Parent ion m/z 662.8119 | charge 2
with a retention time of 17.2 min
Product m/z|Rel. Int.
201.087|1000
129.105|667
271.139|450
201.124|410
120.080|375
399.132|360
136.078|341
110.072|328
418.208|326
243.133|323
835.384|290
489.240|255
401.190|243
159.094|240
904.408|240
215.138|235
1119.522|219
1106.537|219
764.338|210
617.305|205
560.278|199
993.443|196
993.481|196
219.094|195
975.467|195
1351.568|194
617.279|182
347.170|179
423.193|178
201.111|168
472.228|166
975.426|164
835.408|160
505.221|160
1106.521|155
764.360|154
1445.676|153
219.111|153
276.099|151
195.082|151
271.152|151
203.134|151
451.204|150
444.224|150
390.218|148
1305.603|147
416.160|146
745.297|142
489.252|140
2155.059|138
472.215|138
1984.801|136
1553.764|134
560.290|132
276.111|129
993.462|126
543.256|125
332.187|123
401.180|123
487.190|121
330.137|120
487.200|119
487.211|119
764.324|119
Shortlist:
  AAQFAAGM[Oxidation]ASALEA (99%)
PTMs: oxidation on M8
Explained intensity: 38%
Bond coverage: 9 of 13
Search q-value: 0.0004
Taxon: Homo sapiens
Precursor neutral mass: 1323.609 Da
Order taken from the database: A1-Q3, S10-A11, E13-A14
Labelled peaks: y2 (219.094), y3 (332.187), b3 (271.139), b4 (418.208), b5 (489.240), b6 (560.278), b7 (617.305), b8 (764.338), b9 (835.384), b11 (993.443), b12 (1106.537), y2-H2O (201.087), b4-NH3 (401.180), b5-NH3 (472.215), b6-NH3 (543.256), b10-H2O (904.408), b11-H2O (975.426), AGM[Oxidation] internal (276.099), AQF internal (347.170), F immonium (120.080)

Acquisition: The biological source of the sample is Homo sapiens. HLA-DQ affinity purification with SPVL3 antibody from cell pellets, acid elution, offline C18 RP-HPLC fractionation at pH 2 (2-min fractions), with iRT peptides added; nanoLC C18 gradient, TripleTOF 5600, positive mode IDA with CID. Recorded for this sample: run type: fraction series; strain: IHW09090; material: HLA-homozygous B lymphoblastoid cells; medium: RPMI with 15% fetal bovine serum and sodium pyruvate; extract: HLA-DQ-bound peptides (SPVL3 antibody affinity eluate); fraction: RP-HPLC fraction 23. Which protease was used? None; the peptides were measured undigested. Acquired on TripleTOF 5600.